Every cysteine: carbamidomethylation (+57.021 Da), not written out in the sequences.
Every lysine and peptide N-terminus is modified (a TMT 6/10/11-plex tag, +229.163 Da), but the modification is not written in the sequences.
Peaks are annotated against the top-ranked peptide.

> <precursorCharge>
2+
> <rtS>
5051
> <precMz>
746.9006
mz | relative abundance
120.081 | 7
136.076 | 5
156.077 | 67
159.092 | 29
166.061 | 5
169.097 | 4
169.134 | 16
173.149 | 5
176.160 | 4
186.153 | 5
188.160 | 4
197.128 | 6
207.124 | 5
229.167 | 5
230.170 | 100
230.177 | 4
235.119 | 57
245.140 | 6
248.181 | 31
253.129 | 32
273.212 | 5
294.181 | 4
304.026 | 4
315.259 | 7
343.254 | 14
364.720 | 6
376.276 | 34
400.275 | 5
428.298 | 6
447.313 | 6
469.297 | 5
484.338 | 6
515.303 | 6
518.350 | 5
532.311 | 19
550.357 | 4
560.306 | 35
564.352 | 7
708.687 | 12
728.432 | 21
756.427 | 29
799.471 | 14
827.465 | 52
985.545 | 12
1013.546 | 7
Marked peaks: y1 at 156.08, immonium W at 159.09, int(PV-CO) at 169.13, int(PV) at 197.13, cleaved tag at 230.17, y2-H2O at 235.12, y2 at 253.13, a1 at 315.26, b1 at 343.25, b2 at 400.28, a3 at 532.31, b3 at 560.31, a5 at 728.43, b5 at 756.43, a6 at 799.47, b6 at 827.47, a7 at 985.55, b7 at 1013.55
Best match: LGCPVAWINPH [99%]
Modified residues: only the fixed ones | Theoretical neutral mass: 1491.7859 Da | Mass error: +0.5 ppm | Bonds covered: 8 of 10 | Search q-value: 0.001 | Protein match: Long-chain fatty acid transport protein 5 (Slc27a5, Q4LDG0) | Measured neutral mass: 1491.787 Da | Order not shown by the fragments: P4-V5, I8-N9

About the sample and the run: Origin (species): Mus musculus. Sample details: material: liver. Proteins were proteolysed with trypsin. Spectrometer: Q Exactive HF.